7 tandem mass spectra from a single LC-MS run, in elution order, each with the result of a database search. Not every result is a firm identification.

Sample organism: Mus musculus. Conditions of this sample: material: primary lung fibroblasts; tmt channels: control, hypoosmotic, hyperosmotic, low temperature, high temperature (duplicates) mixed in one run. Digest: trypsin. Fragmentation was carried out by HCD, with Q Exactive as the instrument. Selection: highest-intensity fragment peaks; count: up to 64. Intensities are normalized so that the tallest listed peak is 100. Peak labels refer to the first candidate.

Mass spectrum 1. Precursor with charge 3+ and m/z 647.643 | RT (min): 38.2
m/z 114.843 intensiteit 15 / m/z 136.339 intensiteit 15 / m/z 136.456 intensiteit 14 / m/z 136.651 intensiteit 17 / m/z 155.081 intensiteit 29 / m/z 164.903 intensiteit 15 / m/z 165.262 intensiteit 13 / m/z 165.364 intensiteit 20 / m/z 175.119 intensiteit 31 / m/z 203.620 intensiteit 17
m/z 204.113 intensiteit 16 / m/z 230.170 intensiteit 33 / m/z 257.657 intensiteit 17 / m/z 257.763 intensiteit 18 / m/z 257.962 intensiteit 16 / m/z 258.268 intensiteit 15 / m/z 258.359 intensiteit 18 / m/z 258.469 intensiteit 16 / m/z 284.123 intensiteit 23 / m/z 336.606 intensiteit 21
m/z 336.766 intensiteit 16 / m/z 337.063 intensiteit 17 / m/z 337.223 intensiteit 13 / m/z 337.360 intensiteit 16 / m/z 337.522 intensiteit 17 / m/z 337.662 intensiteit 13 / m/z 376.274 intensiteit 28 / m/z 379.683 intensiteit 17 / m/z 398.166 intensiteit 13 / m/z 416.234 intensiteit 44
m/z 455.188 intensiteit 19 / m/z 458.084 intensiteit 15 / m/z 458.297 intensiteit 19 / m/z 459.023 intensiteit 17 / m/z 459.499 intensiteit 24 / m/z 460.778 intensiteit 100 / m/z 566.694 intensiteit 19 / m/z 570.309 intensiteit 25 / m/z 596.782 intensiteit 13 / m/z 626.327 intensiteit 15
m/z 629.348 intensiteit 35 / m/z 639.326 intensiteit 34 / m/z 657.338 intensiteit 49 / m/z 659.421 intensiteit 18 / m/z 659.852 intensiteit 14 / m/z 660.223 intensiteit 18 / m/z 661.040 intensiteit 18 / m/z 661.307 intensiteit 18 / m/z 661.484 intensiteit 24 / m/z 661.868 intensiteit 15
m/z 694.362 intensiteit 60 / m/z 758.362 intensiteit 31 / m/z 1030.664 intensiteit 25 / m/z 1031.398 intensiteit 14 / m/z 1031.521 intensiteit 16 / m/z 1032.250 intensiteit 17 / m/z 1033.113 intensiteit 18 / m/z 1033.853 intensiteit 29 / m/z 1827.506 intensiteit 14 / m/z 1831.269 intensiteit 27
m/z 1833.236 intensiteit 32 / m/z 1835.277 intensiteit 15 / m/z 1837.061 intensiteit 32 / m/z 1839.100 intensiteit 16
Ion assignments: 175.119 -> y1, 230.170 -> whole tag, 379.683 -> y7^2+, 416.234 -> b2, 570.309 -> b4, 629.348 -> a5, 639.326 -> b5-H2O, 657.338 -> b5, 661.307 -> y6, 694.362 -> y7-CH4SO, 758.362 -> y7
Proposed sequence: [TMT6plex]-GEPGSPGENGAPGQM[Oxidation]GPR with an M+1 precursor, probability 75% or [TMT6plex]-GEPGSPGENGAPGQMGP[Oxidation]R with an M+1 precursor, probability 5% or [TMT6plex]-GEPGSPGENGAP[Oxidation]GQMGPR with an M+1 precursor, probability 5%
The peaks do not settle the modification site.

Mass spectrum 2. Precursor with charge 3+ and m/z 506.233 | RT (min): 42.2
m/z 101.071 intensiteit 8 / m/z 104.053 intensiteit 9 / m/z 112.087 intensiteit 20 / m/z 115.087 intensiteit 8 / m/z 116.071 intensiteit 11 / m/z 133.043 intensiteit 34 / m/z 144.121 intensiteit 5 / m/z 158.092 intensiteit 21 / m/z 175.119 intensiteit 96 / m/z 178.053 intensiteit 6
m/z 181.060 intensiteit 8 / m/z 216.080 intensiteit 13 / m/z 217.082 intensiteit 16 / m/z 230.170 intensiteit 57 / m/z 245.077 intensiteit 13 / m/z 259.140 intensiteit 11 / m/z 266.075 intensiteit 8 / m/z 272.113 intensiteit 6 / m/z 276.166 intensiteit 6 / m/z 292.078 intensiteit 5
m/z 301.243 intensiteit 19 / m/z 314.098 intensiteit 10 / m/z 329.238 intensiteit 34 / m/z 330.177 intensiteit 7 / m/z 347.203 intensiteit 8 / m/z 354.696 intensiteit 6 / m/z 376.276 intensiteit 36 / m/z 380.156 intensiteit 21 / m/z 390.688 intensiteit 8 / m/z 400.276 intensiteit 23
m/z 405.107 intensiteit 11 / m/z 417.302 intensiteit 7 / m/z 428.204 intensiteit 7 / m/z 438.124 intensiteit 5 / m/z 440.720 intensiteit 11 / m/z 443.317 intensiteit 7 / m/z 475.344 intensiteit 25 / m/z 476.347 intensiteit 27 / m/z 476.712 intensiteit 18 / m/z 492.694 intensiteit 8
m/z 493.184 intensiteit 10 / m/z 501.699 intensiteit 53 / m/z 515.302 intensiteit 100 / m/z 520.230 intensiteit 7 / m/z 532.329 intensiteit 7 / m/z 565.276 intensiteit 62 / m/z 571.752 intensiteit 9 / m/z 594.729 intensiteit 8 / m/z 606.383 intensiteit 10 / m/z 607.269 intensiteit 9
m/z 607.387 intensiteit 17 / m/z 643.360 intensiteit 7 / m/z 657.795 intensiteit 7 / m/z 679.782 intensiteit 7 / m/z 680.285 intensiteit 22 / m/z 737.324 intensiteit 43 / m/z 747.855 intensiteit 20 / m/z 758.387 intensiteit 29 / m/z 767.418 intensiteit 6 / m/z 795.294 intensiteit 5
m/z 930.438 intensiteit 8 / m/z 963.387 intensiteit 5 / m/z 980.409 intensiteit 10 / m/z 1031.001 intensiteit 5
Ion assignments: 101.071 -> immonium Q, 104.053 -> immonium M, 112.087 -> immonium R-NH3, 158.092 -> y1-NH3, 175.119 -> y1, 230.170 -> whole tag, 259.140 -> y2-NH3, 276.166 -> y2, 301.243 -> a1, 329.238 -> b1, 330.177 -> y3-NH3, 347.203 -> y3, 380.156 -> y7^2+, 400.276 -> b2, 438.124 -> internal QDGD[Cation:Na], 492.694 -> y9-H2O^2+, 493.184 -> y9-NH3^2+, 501.699 -> y9^2+, 515.302 -> b3, 565.276 -> y5, 594.729 -> y11^2+, 643.360 -> b4, 758.387 -> b5
Proposed sequence: [TMT6plex]-VADQDGDSMATR and a sodium ion in place of a proton (+21.982 Da), position not fixed by the fragments, probability 90%

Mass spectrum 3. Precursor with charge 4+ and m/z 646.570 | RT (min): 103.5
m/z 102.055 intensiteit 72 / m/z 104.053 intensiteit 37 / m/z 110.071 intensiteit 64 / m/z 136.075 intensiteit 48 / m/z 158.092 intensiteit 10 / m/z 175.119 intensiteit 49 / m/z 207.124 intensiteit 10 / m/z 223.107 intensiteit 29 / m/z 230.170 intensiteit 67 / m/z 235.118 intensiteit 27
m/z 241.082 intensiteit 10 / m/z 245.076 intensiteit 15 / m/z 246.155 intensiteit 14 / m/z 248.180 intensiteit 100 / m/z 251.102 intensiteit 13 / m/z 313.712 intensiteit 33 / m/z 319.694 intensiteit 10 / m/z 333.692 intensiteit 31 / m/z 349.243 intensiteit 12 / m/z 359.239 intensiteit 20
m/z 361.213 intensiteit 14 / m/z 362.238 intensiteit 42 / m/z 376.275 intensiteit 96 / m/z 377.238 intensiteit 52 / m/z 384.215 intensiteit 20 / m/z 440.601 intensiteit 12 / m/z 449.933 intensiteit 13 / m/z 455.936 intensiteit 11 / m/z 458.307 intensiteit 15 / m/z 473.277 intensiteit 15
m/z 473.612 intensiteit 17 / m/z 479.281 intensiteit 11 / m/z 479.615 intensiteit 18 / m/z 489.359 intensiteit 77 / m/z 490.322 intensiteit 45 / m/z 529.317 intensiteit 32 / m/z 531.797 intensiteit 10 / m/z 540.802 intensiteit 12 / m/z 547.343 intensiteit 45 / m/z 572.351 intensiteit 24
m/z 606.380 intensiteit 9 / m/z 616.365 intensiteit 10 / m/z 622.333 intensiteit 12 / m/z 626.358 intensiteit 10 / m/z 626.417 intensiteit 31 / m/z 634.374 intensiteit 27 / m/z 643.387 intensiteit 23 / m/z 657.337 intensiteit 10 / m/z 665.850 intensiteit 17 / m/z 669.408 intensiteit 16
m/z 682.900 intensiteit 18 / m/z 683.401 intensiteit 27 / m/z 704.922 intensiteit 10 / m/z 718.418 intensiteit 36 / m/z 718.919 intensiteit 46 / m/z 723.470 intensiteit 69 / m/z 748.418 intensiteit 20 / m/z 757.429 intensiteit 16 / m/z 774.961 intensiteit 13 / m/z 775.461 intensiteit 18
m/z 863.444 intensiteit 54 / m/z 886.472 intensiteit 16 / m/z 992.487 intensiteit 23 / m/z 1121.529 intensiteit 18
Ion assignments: 102.055 -> immonium E, 104.053 -> immonium M, 110.071 -> immonium H, 136.075 -> immonium Y, 207.124 -> internal PH-CO, 223.107 -> internal SY-CO, 230.170 -> whole tag, 235.118 -> internal PH, 245.076 -> internal DE, 251.102 -> internal SY, 313.712 -> y3^2+, 349.243 -> a1, 362.238 -> y4^2+, 376.275 -> y1, 377.238 -> b1, 489.359 -> y2, 490.322 -> b2, 531.797 -> y7-H2O^2+, 540.802 -> y7^2+, 547.343 -> b3, 606.380 -> a4, 616.365 -> b4-H2O, 622.333 -> y8^2+, 626.417 -> y3, 634.374 -> b4, 657.337 -> y9-NH3^2+, 665.850 -> y9^2+, 723.470 -> y4, 748.418 -> b5, 863.444 -> b6, 992.487 -> b7, 1121.529 -> b8
Proposed sequence: [TMT6plex]-FLGSNDEEMSYENNPHIK[TMT6plex] with an M+1 precursor, probability 99%
Molecular formula: C107[13C]8H174N26[15N]2O37S

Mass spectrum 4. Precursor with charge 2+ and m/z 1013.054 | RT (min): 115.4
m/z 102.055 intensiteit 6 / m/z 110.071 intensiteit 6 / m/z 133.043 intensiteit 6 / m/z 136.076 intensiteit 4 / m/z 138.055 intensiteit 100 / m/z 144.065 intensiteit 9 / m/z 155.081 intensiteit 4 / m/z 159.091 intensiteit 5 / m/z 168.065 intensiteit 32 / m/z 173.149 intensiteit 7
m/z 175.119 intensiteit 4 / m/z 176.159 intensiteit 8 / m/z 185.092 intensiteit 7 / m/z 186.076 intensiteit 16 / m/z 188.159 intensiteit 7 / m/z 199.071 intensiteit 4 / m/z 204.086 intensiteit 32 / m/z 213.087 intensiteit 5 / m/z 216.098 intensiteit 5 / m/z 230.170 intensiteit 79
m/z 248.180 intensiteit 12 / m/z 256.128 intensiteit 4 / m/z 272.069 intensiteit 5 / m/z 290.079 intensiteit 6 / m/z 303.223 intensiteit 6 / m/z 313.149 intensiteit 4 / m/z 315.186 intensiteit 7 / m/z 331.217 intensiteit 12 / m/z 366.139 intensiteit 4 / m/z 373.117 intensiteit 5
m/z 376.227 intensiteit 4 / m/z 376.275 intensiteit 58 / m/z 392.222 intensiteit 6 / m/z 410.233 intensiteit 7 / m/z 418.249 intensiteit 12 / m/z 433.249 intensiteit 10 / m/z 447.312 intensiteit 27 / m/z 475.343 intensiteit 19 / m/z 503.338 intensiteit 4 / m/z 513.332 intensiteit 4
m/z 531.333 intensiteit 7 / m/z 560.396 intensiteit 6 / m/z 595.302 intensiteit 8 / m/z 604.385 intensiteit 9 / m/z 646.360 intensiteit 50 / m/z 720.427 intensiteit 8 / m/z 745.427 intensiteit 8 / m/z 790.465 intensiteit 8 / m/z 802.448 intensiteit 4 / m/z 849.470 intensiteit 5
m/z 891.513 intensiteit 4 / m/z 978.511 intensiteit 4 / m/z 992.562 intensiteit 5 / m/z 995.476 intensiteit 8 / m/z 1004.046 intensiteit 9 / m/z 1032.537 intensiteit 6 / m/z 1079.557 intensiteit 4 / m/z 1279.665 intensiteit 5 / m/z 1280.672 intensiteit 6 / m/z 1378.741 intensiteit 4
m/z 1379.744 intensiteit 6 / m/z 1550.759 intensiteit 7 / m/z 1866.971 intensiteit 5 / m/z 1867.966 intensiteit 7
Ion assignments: 102.055 -> immonium E, 159.091 -> immonium W, 230.170 -> whole tag, 303.223 -> a1, 331.217 -> b1, 376.275 -> y1, 418.249 -> b2, 475.343 -> y2, 503.338 -> a3, 531.333 -> b3, 604.385 -> y3, 646.360 -> b4, 745.427 -> b5, 790.465 -> y4, 802.448 -> b6, 891.513 -> y5, 992.562 -> y6, 1032.537 -> b8, 1279.665 -> y9, 1280.672 -> y9 isotope, 1378.741 -> y10, 1379.744 -> y10 isotope
Proposed sequence: [TMT6plex]-TSLDVGTETTWEVK[TMT6plex] with an M+1 precursor, probability 99%
Molecular formula: C84[13C]8H148N18[15N]2O30

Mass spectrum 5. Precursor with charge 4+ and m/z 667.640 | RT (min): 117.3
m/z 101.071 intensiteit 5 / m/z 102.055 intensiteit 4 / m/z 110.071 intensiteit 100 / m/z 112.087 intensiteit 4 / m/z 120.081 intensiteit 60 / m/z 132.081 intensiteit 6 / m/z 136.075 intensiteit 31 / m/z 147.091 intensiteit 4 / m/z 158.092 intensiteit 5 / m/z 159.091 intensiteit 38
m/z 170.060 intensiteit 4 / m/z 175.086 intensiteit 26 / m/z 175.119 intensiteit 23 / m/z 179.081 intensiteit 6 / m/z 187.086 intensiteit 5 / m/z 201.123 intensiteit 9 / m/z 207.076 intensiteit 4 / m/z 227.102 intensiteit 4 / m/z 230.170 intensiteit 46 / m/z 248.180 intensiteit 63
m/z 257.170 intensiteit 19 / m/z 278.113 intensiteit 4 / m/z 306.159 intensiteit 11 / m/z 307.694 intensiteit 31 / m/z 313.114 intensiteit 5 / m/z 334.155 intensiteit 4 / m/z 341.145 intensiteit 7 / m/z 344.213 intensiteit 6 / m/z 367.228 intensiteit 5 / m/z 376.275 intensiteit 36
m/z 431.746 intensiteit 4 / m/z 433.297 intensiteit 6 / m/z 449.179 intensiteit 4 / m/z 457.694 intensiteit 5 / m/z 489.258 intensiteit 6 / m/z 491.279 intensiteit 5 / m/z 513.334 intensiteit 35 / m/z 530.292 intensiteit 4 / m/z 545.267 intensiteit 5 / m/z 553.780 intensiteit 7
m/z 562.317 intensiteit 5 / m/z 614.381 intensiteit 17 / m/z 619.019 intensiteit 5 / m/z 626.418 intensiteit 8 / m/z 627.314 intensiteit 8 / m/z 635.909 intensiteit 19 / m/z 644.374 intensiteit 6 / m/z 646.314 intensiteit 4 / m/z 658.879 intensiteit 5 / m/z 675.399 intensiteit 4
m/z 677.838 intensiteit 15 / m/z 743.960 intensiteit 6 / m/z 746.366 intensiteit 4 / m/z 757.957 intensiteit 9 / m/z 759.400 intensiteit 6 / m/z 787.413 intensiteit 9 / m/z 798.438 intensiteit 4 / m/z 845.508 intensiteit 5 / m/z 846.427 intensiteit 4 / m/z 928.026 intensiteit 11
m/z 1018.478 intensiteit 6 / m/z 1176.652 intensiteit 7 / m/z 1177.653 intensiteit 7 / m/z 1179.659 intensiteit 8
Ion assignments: 102.055 -> immonium E, 110.071 -> immonium H, 112.087 -> immonium R-NH3, 136.075 -> immonium Y, 159.091 -> immonium W, 227.102 -> internal PE, 230.170 -> whole tag, 257.170 -> y2^2+, 307.694 -> b3^2+, 341.145 -> internal PEN, 376.275 -> y1, 513.334 -> y2, 614.381 -> b3, 619.019 -> b12^3+, 626.418 -> y3, 757.957 -> b9^2+, 928.026 -> b12^2+
Proposed sequence: [TMT6plex]-RLDPSK[TMT6plex]YPVPENWLHK[TMT6plex] with an M+1 precursor, probability 85%
Molecular formula: C116[13C]12H199N28[15N]3O30

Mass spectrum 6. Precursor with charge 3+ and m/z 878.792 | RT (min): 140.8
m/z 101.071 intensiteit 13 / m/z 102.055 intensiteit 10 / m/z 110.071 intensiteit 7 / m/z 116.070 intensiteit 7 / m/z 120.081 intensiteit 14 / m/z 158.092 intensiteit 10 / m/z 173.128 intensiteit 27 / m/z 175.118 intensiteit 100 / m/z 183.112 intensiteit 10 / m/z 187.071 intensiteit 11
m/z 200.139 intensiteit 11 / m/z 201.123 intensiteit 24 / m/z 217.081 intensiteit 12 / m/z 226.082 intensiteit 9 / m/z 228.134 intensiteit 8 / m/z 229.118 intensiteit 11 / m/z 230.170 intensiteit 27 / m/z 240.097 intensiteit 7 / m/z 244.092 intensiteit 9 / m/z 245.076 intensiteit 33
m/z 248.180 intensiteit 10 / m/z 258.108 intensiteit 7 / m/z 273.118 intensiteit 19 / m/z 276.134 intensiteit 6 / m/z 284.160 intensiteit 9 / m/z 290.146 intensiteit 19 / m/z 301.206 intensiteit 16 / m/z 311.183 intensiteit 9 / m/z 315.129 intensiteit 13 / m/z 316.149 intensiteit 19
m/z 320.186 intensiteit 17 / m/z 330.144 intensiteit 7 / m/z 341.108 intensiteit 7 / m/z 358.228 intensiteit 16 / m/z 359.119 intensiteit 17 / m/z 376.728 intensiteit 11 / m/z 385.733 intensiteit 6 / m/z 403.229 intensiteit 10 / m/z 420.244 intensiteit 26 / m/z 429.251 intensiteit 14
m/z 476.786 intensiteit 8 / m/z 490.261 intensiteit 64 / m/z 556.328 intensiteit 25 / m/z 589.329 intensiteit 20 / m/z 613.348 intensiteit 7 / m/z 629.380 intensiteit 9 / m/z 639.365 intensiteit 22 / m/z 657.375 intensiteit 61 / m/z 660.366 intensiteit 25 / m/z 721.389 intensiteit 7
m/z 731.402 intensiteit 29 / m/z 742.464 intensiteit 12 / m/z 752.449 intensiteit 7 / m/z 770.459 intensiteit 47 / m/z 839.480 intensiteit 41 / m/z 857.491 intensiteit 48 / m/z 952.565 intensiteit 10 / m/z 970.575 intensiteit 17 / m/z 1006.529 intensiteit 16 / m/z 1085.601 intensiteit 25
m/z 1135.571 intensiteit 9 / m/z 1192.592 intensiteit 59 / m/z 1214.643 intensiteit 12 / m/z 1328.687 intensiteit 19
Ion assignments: 101.071 -> immonium Q, 102.055 -> immonium E, 120.081 -> immonium F, 158.092 -> y1-NH3, 173.128 -> internal LS-CO, 175.118 -> y1, 183.112 -> internal LS-H2O, 187.071 -> internal GE, 200.139 -> internal NI-CO, 201.123 -> internal LS, 217.081 -> internal DE-CO, 226.082 -> internal EN-H2O, 228.134 -> internal NI, 229.118 -> internal ID, 230.170 -> whole tag, 240.097 -> internal EQ-H2O, 244.092 -> internal EN, 245.076 -> internal DE, 258.108 -> internal EQ, 273.118 -> y2-NH3, 276.134 -> internal QF, 290.146 -> y2, 301.206 -> b1, 315.129 -> internal GEQ, 316.149 -> internal SID, 341.108 -> internal DEN-H2O, 358.228 -> b2, 359.119 -> internal DEN, 403.229 -> y3, 490.261 -> y4, 556.328 -> b4, 589.329 -> y5, 629.380 -> a5, 639.365 -> b5-H2O, 657.375 -> b5, 660.366 -> y6, 731.402 -> y7, 742.464 -> a6, 752.449 -> b6-H2O, 770.459 -> b6, 839.480 -> b7-H2O, 857.491 -> b7, 952.565 -> b8-H2O, 970.575 -> b8, 1006.529 -> y9, 1085.601 -> b9, 1135.571 -> y10, 1192.592 -> y11, 1214.643 -> b10, 1328.687 -> b11
Proposed sequence: [TMT6plex]-AGPTTLSIDENIGEQFAAVSIDR with an M+1 precursor, probability 99%
Molecular formula: C111[13C]4H186N29[15N]O40

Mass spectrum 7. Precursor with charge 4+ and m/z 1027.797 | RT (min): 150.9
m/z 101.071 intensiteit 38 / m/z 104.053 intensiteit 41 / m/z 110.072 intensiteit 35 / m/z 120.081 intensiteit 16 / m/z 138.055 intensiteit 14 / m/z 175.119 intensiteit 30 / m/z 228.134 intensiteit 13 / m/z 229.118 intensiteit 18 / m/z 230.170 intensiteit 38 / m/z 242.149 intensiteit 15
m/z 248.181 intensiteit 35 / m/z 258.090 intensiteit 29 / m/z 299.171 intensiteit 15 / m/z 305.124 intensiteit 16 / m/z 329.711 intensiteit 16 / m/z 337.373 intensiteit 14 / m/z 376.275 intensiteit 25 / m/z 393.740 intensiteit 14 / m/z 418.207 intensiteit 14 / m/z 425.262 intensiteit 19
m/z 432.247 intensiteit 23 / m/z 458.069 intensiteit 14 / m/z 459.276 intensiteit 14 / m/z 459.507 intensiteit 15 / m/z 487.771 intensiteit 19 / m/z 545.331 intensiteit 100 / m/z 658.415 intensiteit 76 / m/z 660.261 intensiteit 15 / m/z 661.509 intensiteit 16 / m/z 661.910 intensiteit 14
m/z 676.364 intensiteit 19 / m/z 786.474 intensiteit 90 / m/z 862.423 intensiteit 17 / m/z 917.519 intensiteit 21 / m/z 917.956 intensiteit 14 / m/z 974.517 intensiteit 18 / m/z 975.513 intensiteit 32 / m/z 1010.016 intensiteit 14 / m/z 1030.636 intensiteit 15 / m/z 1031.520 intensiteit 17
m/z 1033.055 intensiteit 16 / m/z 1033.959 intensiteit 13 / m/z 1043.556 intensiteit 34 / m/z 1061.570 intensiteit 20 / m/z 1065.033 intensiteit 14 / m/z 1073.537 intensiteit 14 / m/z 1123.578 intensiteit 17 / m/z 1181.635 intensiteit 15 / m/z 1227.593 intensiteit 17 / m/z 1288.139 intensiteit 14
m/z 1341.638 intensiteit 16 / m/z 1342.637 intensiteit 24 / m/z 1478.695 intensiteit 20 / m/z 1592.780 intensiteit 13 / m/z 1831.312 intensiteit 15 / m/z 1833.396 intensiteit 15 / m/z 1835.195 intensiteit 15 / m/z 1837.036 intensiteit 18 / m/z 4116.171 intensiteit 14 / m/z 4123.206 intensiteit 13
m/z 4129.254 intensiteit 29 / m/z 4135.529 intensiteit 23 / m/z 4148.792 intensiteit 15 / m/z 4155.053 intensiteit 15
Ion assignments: 101.071 -> immonium Q, 104.053 -> immonium M, 110.072 -> immonium H, 175.119 -> y1, 230.170 -> whole tag, 425.262 -> y3, 676.364 -> y5, 862.423 -> y7, 975.513 -> y8, 1065.033 -> y18-NH3^2+, 1073.537 -> y18^2+, 1227.593 -> y10, 1341.638 -> y11, 1342.637 -> y11 isotope, 1478.695 -> y12
Proposed sequence: [TMT6plex]-K[TMT6plex]M[Oxidation]ALIQMGSVEEAVQALIELHNHDLGENHHLR with an M+1 precursor, probability 45% or [TMT6plex]-K[TMT6plex]MALIQM[Oxidation]GSVEEAVQALIELHNHDLGENHHLR with an M+1 precursor, probability 35% or [TMT6plex]-K[TMT6plex]M[Oxidation]ALIQMGSVEEAVQALIELHN[Deamidated]HDLGENHHLR, probability 10%